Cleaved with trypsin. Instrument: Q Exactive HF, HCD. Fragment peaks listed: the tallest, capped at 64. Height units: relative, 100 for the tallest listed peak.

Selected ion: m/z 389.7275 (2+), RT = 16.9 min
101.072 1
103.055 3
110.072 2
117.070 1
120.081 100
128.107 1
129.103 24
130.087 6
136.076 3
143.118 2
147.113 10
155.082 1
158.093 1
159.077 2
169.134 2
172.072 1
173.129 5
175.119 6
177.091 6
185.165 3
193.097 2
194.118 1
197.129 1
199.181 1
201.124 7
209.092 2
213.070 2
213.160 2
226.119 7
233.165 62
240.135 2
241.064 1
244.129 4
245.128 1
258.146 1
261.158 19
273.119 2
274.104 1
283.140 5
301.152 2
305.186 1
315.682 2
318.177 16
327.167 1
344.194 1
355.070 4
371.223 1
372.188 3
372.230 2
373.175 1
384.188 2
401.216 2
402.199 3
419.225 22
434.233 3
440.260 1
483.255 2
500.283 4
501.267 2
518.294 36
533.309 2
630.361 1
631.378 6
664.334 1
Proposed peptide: FIVTGNK
Certainty: 0.99
Formula: C36H59N9O10
Error: +2.5 ppm
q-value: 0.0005
Precursor neutral mass: 777.440 Da
Stretches of unproven order: none
Ions assigned: Imm-F 120.08, y1-H2O 129.10, y1-NH3 130.09, y1 147.11, internal TG 159.08, internal GN 172.07, internal VT-CO 173.13, internal IV-CO 185.17, internal VT 201.12, internal IV 213.16, a2 233.17, internal VTG-H2O 240.14, y2-NH3 244.13, internal VTG 258.15, b2 261.16, internal TGN 273.12, y3-NH3 301.15, y3 318.18, internal VTGN 372.19, y4-H2O 401.22, y4-NH3 402.20, y4 419.23, b5-H2O 500.28, y5-NH3 501.27, b5 518.29, y6 631.38